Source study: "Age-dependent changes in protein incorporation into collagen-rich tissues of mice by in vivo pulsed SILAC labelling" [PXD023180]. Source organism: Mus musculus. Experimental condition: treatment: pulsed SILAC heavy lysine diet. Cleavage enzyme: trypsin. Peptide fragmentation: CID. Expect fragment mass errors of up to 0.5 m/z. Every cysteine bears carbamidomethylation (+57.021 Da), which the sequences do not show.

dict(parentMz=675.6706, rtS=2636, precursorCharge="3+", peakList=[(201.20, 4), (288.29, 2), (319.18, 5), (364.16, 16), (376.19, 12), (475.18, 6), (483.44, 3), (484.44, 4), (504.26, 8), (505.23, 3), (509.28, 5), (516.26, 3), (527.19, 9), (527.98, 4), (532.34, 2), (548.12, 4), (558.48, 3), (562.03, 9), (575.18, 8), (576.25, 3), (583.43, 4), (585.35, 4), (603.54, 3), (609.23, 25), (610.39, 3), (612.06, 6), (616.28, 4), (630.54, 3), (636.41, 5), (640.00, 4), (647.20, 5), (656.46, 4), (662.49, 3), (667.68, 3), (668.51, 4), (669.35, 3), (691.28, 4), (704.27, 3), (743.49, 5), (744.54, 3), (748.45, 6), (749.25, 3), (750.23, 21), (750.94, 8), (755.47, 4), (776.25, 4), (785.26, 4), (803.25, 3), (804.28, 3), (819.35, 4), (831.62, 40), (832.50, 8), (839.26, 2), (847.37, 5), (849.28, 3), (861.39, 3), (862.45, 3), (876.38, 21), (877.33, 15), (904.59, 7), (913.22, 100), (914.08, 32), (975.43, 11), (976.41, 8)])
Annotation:
mz,ion
616.28,y5
376.19,y6++ +K[Label:13C(6)]
668.51,y11++
831.62,y13++ +YY
913.22,y14++ +Y
609.23,y14+++
201.20,b2 +SL
364.16,b3 +Y
527.19,b4 +Y
803.25,b6 +YI
750.23,y6 or y12++
Interpretation: SLYYYIQQDTK[Label:13C(6)]GDYQK[Label:13C(6)]
Confidence: confident
Alternative assignments: none in contention
Molecular formula: C80[13C]12H133N21O30
Calculated monoisotopic mass: 2023.9930 Da
Error: -1.5 ppm
Intensity explained: 45%
Observed mass: 2023.990 Da